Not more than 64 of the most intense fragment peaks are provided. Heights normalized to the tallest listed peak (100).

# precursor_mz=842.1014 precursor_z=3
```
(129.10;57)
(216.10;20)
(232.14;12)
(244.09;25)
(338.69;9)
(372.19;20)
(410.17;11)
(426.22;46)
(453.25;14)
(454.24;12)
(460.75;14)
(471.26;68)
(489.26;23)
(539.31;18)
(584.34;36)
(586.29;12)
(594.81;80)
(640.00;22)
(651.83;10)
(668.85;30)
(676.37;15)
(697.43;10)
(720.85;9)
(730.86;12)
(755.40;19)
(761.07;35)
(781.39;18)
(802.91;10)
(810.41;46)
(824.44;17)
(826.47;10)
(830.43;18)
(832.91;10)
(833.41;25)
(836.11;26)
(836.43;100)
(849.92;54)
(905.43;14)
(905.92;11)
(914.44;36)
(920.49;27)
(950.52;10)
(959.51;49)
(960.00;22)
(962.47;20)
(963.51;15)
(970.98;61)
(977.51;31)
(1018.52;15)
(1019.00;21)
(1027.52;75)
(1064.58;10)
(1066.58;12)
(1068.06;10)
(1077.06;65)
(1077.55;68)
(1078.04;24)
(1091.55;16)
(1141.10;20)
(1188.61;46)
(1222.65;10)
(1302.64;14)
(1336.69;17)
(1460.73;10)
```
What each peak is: 216.10 (a2), 232.14 (y2), 244.09 (b2), 338.69 (y6^2+), 372.19 (b3), 426.22 (y4), 453.25 (b4-H2O), 454.24 (b4-NH3), 460.75 (y8^2+), 471.26 (b4), 489.26 (y9^2+), 539.31 (y5), 584.34 (b5), 586.29 (y11-NH3^2+), 594.81 (y11^2+), 651.83 (y12^2+), 668.85 (b12^2+), 676.37 (y6), 697.43 (b6), 730.86 (y14^2+), 761.07 (y21^3+), 781.39 (y15^2+), 802.91 (b15^2+), 826.47 (b7), 836.43 (p-NH3^3+), 849.92 (y16^2+), 905.43 (y17-H2O^2+), 905.92 (y17-NH3^2+), 914.44 (y17^2+), 920.49 (y8), 962.47 (y18-NH3^2+), 970.98 (y18^2+), 977.51 (y9), 1018.52 (y19-H2O^2+), 1019.00 (y19-NH3^2+), 1027.52 (y19^2+), 1064.58 (b9), 1068.06 (y20-H2O^2+), 1077.06 (y20^2+), 1091.55 (y10), 1141.10 (y21^2+), 1188.61 (y11), 1222.65 (b11), 1302.64 (y12), 1336.69 (b12), 1460.73 (y14)
Proposed peptide: NEKVILEHTSANPNGPFHIGHGR (very high, 99%)
Monoisotopic mass: 2523.2731 Da; Matched intensity: 73%; Bond coverage: 17 of 22; Protein: Arginine--tRNA ligase (argS, Q6LYG5); Protein positions: 111-133; Protein's organism: Methanococcus maripaludis; Neutral mass: 2523.282 Da; Residues whose order the peaks leave open: N1-E2, S10-A11, P16-F17, G20-H21, G22-R23

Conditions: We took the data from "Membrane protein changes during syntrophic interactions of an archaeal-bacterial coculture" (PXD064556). The study's record names Nitratidesulfovibrio vulgaris str. Hildenborough and Methanococcus maripaludis S2. The sample: treatment: monoculture; material: whole cells; medium: CCMA medium, anaerobic, 37 °C; time: stationary phase. Protease for the digest: trypsin. Fragmentation by HCD; spectra measured on Orbitrap Exploris 480.